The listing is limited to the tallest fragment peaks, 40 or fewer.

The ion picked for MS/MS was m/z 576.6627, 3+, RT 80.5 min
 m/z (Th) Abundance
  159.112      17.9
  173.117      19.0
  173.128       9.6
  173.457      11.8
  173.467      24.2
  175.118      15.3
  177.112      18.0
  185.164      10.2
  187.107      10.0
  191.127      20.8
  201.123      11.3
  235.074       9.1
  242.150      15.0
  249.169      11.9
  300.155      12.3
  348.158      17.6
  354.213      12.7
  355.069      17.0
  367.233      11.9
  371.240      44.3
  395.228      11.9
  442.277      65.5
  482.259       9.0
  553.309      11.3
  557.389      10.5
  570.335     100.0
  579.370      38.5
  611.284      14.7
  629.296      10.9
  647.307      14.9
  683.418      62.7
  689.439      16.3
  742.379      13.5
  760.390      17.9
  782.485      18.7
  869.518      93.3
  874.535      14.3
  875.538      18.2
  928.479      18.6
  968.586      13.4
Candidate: EGLLSM(ox)LVSVLQAPVR [0.99]
Modified residues: oxidation on M6
Molecular formula: C76H134N20O23S
Error: +0.7 ppm
Explained intensity: 71%
Observed mass: 1726.966 Da
Stretches of unproven order: E1-L3, L4-M6, P14-V15
Fragment annotation: 159.112 [internal VS-CO], 173.128 [internal LS-CO], 175.118 [y1], 187.107 [internal VS], 201.123 [internal LS], 235.074 [internal SM(ox)], 242.150 [internal LQ], 300.155 [b3], 348.158 [internal LSM(ox)], 354.213 [y3-NH3], 371.240 [y3], 395.228 [b4-H2O], 442.277 [y4], 482.259 [b5-H2O], 553.309 [y5-NH3], 570.335 [y5], 629.296 [b6-H2O], 647.307 [b6], 683.418 [y6], 742.379 [b7-H2O], 760.390 [b7], 782.485 [y7], 869.518 [y8], 928.479 [b9-H2O], 968.586 [y9]

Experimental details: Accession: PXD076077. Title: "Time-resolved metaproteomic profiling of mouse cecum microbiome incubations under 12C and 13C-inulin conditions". Mouse cecal microbial communities were incubated anaerobically in diluted medium with inulin, either unlabeled or uniformly 13C-labeled, to trace substrate assimilation into proteins by proteomic stable isotope probing. Samples were taken over a 24-hour time course (0–24 h) with biological replicates and analysed by label-free metaproteomics. Digested with trypsin. Fragmentation by HCD; spectra measured on Orbitrap Fusion.